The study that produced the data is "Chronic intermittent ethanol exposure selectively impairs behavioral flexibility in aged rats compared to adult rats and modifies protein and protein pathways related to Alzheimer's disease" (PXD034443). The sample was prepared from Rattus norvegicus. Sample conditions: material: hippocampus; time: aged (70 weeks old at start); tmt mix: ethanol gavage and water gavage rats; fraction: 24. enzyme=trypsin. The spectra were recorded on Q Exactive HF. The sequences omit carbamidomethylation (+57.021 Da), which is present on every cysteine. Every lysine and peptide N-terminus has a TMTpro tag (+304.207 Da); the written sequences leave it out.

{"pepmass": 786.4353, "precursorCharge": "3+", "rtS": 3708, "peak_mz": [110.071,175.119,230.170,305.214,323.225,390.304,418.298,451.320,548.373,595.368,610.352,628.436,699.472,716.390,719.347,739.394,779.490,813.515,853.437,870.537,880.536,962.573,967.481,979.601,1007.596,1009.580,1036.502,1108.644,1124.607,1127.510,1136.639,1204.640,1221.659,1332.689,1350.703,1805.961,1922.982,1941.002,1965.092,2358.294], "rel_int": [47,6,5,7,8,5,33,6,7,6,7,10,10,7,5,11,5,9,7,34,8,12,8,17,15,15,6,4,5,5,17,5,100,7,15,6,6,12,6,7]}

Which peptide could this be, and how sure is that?
IPLANGHEPDETALHLAVR
Match confidence: confident, 99%

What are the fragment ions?
110.071 Imm-H | 175.119 y1 | 305.214 tag ion | 390.304 a1 | 418.298 b1 | 595.368 y5 | 628.436 b3 | 699.472 b4 | 779.490 y7 | 813.515 b5 | 870.537 b6 | 880.536 y8 | 979.601 a7 | 1007.596 b7 | 1009.580 y9 | 1108.644 a8 | 1124.607 y10 | 1136.639 b8 | 1204.640 y11-17 | 1221.659 y11 | 1332.689 y12-18 | 1350.703 y12 | 1922.982 y18-17